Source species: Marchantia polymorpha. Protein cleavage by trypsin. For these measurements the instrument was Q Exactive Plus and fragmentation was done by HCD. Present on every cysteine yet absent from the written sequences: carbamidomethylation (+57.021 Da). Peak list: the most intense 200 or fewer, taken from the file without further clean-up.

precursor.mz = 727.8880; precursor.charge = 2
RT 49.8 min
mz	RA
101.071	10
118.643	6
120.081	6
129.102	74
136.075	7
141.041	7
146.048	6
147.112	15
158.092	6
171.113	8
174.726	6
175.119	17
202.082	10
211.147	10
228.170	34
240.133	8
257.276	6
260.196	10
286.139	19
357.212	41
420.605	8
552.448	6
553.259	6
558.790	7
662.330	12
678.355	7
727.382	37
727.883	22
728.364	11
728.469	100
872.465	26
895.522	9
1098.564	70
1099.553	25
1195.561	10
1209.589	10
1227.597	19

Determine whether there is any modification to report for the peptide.
No, nothing to report.

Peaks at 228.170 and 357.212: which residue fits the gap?
A difference of 129.042 is observed; it matches glutamate (E), residue mass 129.043.

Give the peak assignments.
[(147.112, "y_1"), (260.196, "y_2"), (662.330, "y_6"), (872.465, "y_8"), (1098.564, "y_10"), (1227.597, "y_11"), (678.355, "y_12++"), (228.170, "b_2"), (357.212, "b_3"), (129.102, "y_1-H2O"), (1209.589, "y_11-H2O"), (727.883, "parent++")]

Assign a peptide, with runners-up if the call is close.
VKEPEPLSAEDIK (99%)

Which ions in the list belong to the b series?
b2 and b3.

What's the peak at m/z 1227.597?
The ion observed at m/z 1227.597 is y_11. It represents the last 11 residues (EPEPLSAEDIK), charge 1+.

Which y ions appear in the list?
y1, y2, y6, y8, y10, y11 and y12.

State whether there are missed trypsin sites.
1 missed, following K2.